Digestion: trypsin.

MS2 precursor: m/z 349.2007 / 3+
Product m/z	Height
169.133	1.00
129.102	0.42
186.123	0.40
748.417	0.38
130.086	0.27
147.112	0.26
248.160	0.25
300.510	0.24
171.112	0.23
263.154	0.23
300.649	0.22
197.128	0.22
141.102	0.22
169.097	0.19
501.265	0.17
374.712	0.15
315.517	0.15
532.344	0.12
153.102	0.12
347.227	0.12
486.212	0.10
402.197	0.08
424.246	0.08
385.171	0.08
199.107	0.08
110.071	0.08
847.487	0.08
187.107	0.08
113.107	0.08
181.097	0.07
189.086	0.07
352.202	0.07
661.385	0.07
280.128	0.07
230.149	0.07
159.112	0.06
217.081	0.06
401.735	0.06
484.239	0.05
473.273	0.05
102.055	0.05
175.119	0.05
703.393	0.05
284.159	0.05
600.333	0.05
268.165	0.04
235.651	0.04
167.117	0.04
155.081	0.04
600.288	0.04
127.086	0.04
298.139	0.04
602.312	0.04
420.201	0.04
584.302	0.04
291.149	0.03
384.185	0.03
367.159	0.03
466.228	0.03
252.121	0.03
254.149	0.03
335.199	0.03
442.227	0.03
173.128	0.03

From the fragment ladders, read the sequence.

Given a precursor m/z of 349.2007 and a charge of 3+, the neutral mass equals 1044.580 Da.

Start at 19.018 (water plus a proton) and follow the y series from the C-terminus:
y1 147.112: +128.094 = K
y2 248.160: +101.048 = T
y3 347.227: +99.067 = V
y4 532.344: +185.117 = K(+57.02)
y5 661.385: +129.041 = E
y6 748.417: +87.032 = S
y7 847.487: +99.070 = V
Beyond the last y ion, up to the whole peptide (MH+): 198.10 = tentatively P + T, order unknown

These steps get as far as <gap 198.10>VSEK[+57.0215]VTK, leaving the gaps open.

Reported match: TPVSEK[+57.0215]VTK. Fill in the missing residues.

TP accounts for the 198.10 gap (calc. 198.100).
Whole peptide: calculated 1044.582 Da, measured 1044.580.

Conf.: 90%
Ions assigned: [(147.11, "y1"), (248.16, "y2"), (347.23, "y3"), (532.34, "y4"), (661.39, "y5"), (748.42, "y6"), (374.71, "y6++"), (847.49, "y7"), (424.25, "y7++"), (315.52, "y8+++"), (199.11, "b2"), (129.10, "y1-H2O"), (130.09, "y1-NH3"), (230.15, "y2-H2O"), (181.10, "b2-H2O"), (171.11, "a2"), (284.16, "internal PVS"), (384.19, "internal SEK[+57.0215]-H2O"), (402.20, "internal SEK[+57.0215]"), (501.27, "internal VSEK[+57.0215]"), (102.06, "imm E")]